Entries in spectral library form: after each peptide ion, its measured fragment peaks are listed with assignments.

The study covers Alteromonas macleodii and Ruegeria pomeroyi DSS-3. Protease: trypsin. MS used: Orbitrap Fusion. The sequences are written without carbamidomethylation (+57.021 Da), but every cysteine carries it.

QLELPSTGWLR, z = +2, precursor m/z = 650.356
155.081 1
157.097 1 PS-CO internal
158.092 1 y1-NH3
159.092 3 imm(W)
169.134 2
173.128 1
175.119 9 y1
183.149 2
185.092 2 PS internal
187.144 2
196.144 16
197.128 20
201.123 1
214.155 19 a2
215.139 3 LE-CO internal
217.136 1
224.139 15 b2-H2O
225.123 15 b2-NH3
235.108 1
242.150 14 b2
243.134 5 LE internal
268.129 1
271.175 2 y2-NH3
288.203 2 y2
325.187 2
326.171 4
353.182 17 b3-H2O
354.164 14 b3-NH3
361.197 1
371.192 18 b3
390.712 1
408.722 10 y7²⁺
438.272 2
439.262 1
465.264 1 y8²⁺
466.266 8 b4-H2O
467.264 2
474.286 1 y3
501.245 2
529.242 1 PSTGW internal
531.305 4 y4
561.289 1
614.330 1
632.350 6 y5
635.792 1
641.350 16 parent-H2O²⁺
719.383 8 y6
772.411 1
798.424 3 y7-H2O
799.417 5 y7-NH3
816.436 100 y7
929.519 18 y8
1040.549 2 y9-H2O
1058.562 29 y9
1171.644 2 y10
Reliability: 99%

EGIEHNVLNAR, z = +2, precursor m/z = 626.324
158.092 7 y1-NH3
169.061 5 b2-H2O
171.112 7 GI internal
171.149 100
173.092 13
175.119 30 y1
187.071 15 b2
199.144 63
201.086 13
221.102 5
229.131 5 y2-NH3
246.155 12 y2
249.098 6 EH-H2O internal
252.108 6 HN internal
254.150 9
267.108 9 EH internal
270.180 11
282.143 4 b3-H2O
300.155 9 b3
343.171 4 y3-NH3
360.197 16 y3
363.139 4
393.224 34
412.229 38 y7²⁺
459.235 5
467.745 13 y8-H2O²⁺
473.282 25 y4
476.752 8 y8²⁺
508.250 14
520.250 8
533.291 4 y9²⁺
538.262 6 a5
548.243 8 b5-H2O
561.805 11 y10²⁺
566.256 6 b5
572.350 26 y5
608.308 4
608.811 8
617.319 48 parent-H2O²⁺
637.293 12
662.285 9 b6-H2O
669.364 5 y6-NH3
680.301 5 b6
686.392 64 y6
697.361 4
738.339 18
741.370 4
761.354 6 b7-H2O
779.363 4 b7
806.418 4 y7-NH3
823.451 46 y7
835.359 11
852.381 39
934.469 4
952.493 23 y8
963.419 5
964.417 8
965.402 5
981.424 26
1034.444 4
1035.432 10
1052.461 85
1151.526 5
1152.541 7
Reliability: 99%

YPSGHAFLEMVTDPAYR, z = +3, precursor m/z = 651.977
157.133 15
159.077 4
159.092 4
169.097 4 PA internal
173.129 4 VT-CO internal
175.119 15 y1
183.076 7
183.113 3 VT-H2O internal
185.128 8
185.165 7
191.117 3
200.103 20
200.140 3
201.124 8 VT internal
203.122 4
215.140 4
218.150 5
227.176 4
228.135 3
253.639 7 y4²⁺
289.187 4
329.146 4
347.192 3
357.176 7
360.224 6
366.677 4
409.219 4 y3
420.208 5
423.220 3
450.212 5 PSGHA internal
484.777 3
489.246 7 y4-NH3
501.734 6 b9²⁺
506.272 100 y4
517.297 4
519.302 4
542.245 4
546.289 14
597.269 6
613.270 7 b6
617.325 12
621.297 8 y5
638.351 4
656.361 5
688.361 13
710.350 5
722.346 22 y6
759.397 12
760.351 5 b7
821.419 12 y7
830.435 6
839.405 8
873.409 6 b8
917.480 5
952.451 7 y8
964.474 5
970.450 4
974.464 4
988.549 6
1002.468 17 b9
1057.444 7
1101.639 9
1116.544 4
1133.508 7 b10
Reliability: 99%